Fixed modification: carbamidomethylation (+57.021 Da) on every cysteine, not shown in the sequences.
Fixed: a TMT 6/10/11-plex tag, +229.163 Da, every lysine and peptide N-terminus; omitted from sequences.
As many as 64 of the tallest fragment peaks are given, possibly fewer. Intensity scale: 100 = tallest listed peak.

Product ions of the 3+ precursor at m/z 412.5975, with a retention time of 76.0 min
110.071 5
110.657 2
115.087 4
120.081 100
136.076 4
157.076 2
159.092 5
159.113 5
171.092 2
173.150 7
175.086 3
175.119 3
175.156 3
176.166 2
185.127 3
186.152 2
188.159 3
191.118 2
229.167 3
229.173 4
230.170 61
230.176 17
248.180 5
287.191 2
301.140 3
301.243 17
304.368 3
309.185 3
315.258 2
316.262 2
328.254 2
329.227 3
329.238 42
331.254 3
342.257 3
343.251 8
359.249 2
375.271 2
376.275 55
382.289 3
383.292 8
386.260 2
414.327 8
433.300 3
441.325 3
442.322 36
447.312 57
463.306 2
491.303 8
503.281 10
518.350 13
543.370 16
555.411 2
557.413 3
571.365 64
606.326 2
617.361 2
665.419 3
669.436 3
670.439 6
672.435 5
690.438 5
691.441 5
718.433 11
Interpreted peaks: 376.28 (y1), 447.31 (y2), 518.35 (y3), 665.42 (y4), 329.24 (b1), 442.32 (b2), 571.37 (b3), 718.43 (b4), 359.25 (y1-NH3), 301.24 (a1), 414.33 (a2), 543.37 (a3), 690.44 (a4), 120.08 (immonium F), 230.17 (cleaved tag)
Call: VIEFAAK (99%)
PTMs: only the fixed ones
Molecular formula: C53[13C]8H100N10[15N]2O14
Theoretical neutral mass: 1234.7691 Da
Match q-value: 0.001
Stretches of unproven order: none

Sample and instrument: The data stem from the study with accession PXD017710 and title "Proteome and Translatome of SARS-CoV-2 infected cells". The analysed material came from Homo sapiens. Conditions of this sample: run type: fraction series; material: cells; fraction: 6. The digestion used trypsin. Fragmentation by HCD; spectra measured on Q Exactive HF.